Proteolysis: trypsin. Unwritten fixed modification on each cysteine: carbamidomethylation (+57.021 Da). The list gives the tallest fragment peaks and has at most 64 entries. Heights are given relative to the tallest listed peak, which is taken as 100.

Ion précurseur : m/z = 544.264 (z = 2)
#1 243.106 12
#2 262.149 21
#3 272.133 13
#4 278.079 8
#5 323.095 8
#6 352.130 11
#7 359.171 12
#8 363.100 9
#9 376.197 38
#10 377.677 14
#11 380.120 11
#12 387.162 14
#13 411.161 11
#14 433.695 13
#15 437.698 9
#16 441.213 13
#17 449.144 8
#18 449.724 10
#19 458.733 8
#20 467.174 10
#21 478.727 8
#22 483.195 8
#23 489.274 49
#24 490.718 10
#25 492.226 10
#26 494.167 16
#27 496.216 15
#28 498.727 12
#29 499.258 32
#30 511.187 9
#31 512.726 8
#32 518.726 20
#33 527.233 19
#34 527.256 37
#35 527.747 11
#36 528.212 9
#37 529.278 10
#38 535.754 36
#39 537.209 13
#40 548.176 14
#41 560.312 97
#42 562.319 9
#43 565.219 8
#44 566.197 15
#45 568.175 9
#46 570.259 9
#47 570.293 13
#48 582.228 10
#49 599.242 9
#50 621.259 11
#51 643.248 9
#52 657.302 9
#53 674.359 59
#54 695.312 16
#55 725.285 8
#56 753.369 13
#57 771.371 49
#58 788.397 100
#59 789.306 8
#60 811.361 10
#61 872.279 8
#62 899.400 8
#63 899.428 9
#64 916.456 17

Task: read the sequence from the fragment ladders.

With m/z 544.264 and charge 2+, the precursor has a neutral mass of 1086.513 Da.

y fragments, read from the C-terminus, starting with one water and one proton (19.018):
y2 262.149: +243.131 = a gap, perhaps D + K, or R + S
y3 376.197: +114.048 = N
y4 489.274: +113.077 = L/I
y5 560.312: +71.038 = A
y6 674.359: +114.047 = N
y7 788.397: +114.038 = N
y8 916.456: +128.059 = Q
Last y ion to MH+: 171.06 = a gap, perhaps G + N

The b ions, taken from the N-terminus, build up from a proton (1.007):
b(n) 528.212: +527.205 = an open gap
b(n) 599.242: +71.030 = A

Combined: [171.06 Da]QNNALN[243.131 Da]. These steps give only the mass of each gap. Read L as L or I.

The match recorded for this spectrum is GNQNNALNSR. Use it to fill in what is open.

171.06 Da is GN, whose residues add up to 171.064.
243.131 Da is SR, whose residues add up to 243.133.
Its calculated mass is 1086.517 Da, and the precursor gives 1086.513.

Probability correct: 99%
Labelled peaks:
262.15,y2
376.20,y3
489.27,y4
560.31,y5
674.36,y6
788.40,y7
916.46,y8
458.73,y8++
528.21,b5
599.24,b6
359.17,y3-NH3
771.37,y7-NH3
899.43,y8-NH3
449.72,y8-H2O++
511.19,b5-NH3
582.23,b6-NH3
695.31,b7-NH3
272.13,a3
535.75,p-NH3++
243.11,int. NQ